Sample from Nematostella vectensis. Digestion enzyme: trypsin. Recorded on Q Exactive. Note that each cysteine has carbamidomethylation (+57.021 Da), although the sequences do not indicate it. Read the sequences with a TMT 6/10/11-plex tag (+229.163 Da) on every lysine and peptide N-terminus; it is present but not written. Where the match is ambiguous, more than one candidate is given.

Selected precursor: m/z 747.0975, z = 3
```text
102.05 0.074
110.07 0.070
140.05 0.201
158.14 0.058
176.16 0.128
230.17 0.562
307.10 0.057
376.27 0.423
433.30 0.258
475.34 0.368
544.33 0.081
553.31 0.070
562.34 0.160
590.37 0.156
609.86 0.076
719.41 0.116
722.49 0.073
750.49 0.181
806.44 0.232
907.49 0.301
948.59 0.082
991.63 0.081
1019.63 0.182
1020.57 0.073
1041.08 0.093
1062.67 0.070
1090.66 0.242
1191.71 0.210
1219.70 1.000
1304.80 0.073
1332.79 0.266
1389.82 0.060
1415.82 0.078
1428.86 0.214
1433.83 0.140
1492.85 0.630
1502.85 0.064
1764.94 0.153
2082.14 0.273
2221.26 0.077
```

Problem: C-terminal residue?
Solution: Residue: lysine (K).

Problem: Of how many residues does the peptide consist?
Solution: 14 residues in total.

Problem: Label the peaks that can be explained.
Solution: y1 +K 376.27, y2 +V 475.34, y3 +N[Deamidated] 590.37, y4 +E 719.41, y5 +S 806.44, y6 +T 907.49, y7 +I 1020.57, b2 +YK 750.49, b4 +PT 948.59, b5 +A 1019.63, b6 +A 1090.66, b7 +E 1219.70, b8 +I 1332.79, b9 +T 1433.83, b12 +SEN[Deamidated] 1764.94, b9-H2O 1415.82, b10-H2O 1502.85, a2 722.49, a5 991.63, a6 1062.67, a7 1191.71, a8 1304.80, Imm-E 102.05, cleaved tag 230.17

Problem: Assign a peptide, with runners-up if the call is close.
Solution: YKPTAAEITSEN[Deamidated]VK 0.99